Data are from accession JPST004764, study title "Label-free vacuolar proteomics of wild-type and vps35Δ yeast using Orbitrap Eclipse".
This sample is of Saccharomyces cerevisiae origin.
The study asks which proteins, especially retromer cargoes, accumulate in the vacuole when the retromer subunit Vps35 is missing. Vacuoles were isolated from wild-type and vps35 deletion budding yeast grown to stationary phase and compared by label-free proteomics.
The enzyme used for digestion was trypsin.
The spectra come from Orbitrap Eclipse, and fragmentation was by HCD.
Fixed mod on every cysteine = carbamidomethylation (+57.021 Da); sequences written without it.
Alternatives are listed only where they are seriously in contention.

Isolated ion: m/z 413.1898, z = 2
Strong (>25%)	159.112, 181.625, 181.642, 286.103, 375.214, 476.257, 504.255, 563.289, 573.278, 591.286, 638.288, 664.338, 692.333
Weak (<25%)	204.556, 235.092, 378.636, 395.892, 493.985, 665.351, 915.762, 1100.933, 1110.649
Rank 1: RFAESTD, 95%
Bond coverage: 4 of 6
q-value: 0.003
Protein: V-type proton ATPase catalytic subunit A (VMA1, P17255)
Position in protein: 1065-1071
Species: Saccharomyces cerevisiae
Measured neutral mass: 824.365 Da
What each peak is:
y2: 235.092
b3: 375.214
b4: 504.255
b5: 591.286
b6: 692.333
b5-H2O: 573.278
a4: 476.257
a5: 563.289
a6: 664.338